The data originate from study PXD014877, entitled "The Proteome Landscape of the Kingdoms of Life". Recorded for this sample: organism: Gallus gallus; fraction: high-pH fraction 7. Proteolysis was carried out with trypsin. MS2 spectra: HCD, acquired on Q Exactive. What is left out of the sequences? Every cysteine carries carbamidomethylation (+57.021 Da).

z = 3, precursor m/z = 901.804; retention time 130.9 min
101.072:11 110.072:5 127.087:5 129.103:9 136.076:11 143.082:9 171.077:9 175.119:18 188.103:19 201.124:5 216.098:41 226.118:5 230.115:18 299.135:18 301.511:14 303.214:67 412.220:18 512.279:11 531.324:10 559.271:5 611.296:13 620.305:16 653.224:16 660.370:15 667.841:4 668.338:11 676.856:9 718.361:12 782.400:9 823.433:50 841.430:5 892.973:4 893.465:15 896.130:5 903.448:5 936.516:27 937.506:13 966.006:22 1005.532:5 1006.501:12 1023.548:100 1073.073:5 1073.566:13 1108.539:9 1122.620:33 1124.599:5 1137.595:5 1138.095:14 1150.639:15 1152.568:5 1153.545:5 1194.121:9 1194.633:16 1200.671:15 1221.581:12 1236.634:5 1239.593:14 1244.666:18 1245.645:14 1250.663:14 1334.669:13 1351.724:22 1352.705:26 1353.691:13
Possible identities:
* NTTLETLHQNSITQVSIYEIDKR - 99%
Monoisotopic mass: 2702.3875 Da
Intensity explained: 73%
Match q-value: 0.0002
Order taken from the database: N1-T2, T6-L7, H8-N10, I20-D21
Fragment annotation: 101.072 Q immonium, 110.072 H immonium, 136.076 Y immonium, 175.119 y1, 188.103 a2, 201.124 int(SI), 216.098 b2, 230.115 int(TQ), 299.135 b3-H2O, 303.214 y2, 412.220 y6++, 512.279 y8++, 531.324 y4, 559.271 b5, 611.296 b11-H2O++, 620.305 b11++, 660.370 y5, 667.841 b12-H2O++, 668.338 b12-NH3++, 718.361 b13-H2O++, 782.400 b14-H2O++, 823.433 y6, 896.130 p-NH3+++, 936.516 y7, 966.006 y16++, 1005.532 y8-H2O, 1023.548 y8, 1073.073 y18++, 1122.620 y9, 1137.595 y19++, 1138.095 y19++ M+1, 1152.568 b10, 1194.121 y20++, 1221.581 b11-H2O, 1239.593 b11, 1244.666 y21++, 1250.663 y10, 1334.669 b12-H2O, 1351.724 y11